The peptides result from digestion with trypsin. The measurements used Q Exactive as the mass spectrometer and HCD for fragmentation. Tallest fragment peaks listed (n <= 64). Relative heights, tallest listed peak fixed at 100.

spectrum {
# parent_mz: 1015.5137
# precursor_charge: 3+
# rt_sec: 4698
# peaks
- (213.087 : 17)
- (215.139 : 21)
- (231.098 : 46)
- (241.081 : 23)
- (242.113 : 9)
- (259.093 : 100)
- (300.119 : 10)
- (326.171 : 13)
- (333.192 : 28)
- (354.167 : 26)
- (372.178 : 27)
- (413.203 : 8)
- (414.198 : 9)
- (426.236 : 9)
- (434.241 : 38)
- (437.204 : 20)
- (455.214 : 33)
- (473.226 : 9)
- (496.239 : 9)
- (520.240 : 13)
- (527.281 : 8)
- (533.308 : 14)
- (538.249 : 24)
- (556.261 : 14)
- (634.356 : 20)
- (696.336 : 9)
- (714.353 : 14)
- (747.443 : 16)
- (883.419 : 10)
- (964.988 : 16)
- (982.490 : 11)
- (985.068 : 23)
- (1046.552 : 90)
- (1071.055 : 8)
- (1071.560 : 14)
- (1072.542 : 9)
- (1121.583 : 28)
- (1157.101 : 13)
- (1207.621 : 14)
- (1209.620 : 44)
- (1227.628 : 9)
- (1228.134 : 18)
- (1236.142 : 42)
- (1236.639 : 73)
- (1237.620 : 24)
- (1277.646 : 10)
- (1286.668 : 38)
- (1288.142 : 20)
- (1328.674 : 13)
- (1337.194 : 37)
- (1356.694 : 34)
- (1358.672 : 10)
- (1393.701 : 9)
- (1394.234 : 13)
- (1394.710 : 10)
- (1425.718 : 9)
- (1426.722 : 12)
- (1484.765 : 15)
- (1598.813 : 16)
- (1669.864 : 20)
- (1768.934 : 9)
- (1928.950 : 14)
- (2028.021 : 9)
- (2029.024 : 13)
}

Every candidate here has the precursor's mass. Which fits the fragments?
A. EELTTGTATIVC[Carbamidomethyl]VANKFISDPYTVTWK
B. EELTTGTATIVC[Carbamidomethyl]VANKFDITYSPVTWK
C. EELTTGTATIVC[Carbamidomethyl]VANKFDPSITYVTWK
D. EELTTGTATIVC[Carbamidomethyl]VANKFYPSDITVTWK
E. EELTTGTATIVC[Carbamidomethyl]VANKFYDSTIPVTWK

Choice D, EELTTGTATIVC[Carbamidomethyl]VANKFYPSDITVTWK. Matching the b and y ions to the spectrum gives 24 for A, 23 for B, 23 for C, 26 for D and 24 for E.

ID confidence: near certain, 99%
Assignments: b2+ (259.093), y9+ (1046.552), y22++ 13C (1236.639), a2+ (231.098), y10+ (1209.620), y22++ (1236.142), y3+ (434.241), y23++ (1286.668), y24++ (1337.194), y11+ (1356.694), b4-H2O+ (455.214), y2+ (333.192), y19++ (1121.583), b3+ (372.178), b3-H2O+ (354.167), b2-H2O+ (241.081), internal-LT (215.139), y5+ (634.356), y14+ (1669.864), y22-NH3++ 13C (1228.134), y16++ (964.988), y6+ (747.443), y13+ (1598.813), y12+ (1484.765), b5-H2O+ (556.261), y21++ (1207.621), y18++ 13C (1071.560), y4+ (533.308), y16+ (1928.950), y20++ (1157.101), y24-NH3++ (1328.674), y17+ 13C (2029.024), y23-H2O++ (1277.646), internal-PSD (300.119), y22-NH3++ (1227.628), y17+ (2028.021), b4+ (473.226), y15+ (1768.934), y25++ (1393.701), y18++ (1071.055), internal-PSDI (413.203)